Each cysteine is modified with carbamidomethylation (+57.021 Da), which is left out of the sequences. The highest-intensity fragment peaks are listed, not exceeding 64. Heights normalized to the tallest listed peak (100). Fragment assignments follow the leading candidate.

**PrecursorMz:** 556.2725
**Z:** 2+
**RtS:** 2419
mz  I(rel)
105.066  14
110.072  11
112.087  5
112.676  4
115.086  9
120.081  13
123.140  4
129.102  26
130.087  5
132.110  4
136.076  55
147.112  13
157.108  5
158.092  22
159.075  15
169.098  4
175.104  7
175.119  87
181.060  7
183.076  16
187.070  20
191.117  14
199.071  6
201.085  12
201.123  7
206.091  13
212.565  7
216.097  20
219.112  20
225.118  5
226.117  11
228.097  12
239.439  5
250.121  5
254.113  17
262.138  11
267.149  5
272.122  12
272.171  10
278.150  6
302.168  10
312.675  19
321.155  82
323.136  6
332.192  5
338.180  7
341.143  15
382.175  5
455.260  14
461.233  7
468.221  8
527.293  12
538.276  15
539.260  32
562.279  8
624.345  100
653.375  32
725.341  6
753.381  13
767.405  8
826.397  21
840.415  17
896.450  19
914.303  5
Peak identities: {"175.119": "y(1)", "272.171": "y(2)", "527.293": "y(5)", "624.345": "y(6)", "312.675": "y(6) 2+", "753.381": "y(7)", "840.415": "y(8)", "201.085": "b(2)", "272.122": "b(3)", "157.108": "y(1)-H2O", "158.092": "y(1)-NH3", "183.076": "b(2)-H2O", "254.113": "b(3)-H2O", "341.143": "b(4)-H2O", "112.087": "R-NH3 immonium"}
Ranked matches:
- [+42.0106]-ASASEPPASPR (99%)
Modifications: acetylation on the N-terminus | Chemical formula: C46H74N14O18 | Calculated monoisotopic mass: 1110.5306 Da | Error: -0.1 ppm | Share of listed intensity explained: 36% | Backbone bonds with an ion: 7 of 10 | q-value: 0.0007

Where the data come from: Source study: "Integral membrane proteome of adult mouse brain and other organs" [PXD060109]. Sample organism: Mus musculus. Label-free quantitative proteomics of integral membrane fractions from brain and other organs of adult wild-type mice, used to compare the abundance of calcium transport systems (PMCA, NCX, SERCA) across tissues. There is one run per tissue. Experimental condition: genotype: wild type; material: intestine; extract: integral membrane fraction (carbonate-extracted); time: adult. Cleaved with trypsin.